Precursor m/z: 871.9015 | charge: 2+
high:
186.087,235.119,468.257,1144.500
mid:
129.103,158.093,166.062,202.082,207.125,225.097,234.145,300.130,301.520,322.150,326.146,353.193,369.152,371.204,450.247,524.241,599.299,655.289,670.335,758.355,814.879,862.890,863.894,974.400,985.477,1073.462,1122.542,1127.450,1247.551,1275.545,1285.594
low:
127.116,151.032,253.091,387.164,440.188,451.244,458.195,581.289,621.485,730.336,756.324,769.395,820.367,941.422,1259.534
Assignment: NANSAYHDTVAMPHSK (confidence 99%)
PTMs: none; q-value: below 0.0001; Neutral mass: 1741.788 Da; Order not shown by the fragments: D8-T9, S15-K16
Labelled peaks:
- 129.103: y1-18
- 158.093: a2
- 186.087: b2
- 202.082: int(NS)
- 207.125: int(PH-28)
- 225.097: int(HS)
- 234.145: y2
- 235.119: int(PH)
- 253.091: int(HD)
- 300.130: b3
- 322.150: int(PHS)
- 353.193: y3-18
- 369.152: b4-18
- 371.204: y3
- 387.164: b4
- 440.188: b5-18
- 450.247: y4-18
- 458.195: b5
- 468.257: y4
- 581.289: y5-18
- 599.299: y5
- 670.335: y6
- 769.395: y7
- 814.879: y15^2
- 862.890: p-18^2
- 974.400: b9
- 985.477: y9
- 1073.462: b10
- 1122.542: y10
- 1144.500: b11
- 1247.551: a12
- 1275.545: b12
- 1285.594: y11

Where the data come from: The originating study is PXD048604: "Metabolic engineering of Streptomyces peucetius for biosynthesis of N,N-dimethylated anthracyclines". The sample originates from Streptomyces peucetius subsp. caesius. The proteins underwent trypsin digestion. MS instrument: Q Exactive HF | fragmentation: HCD.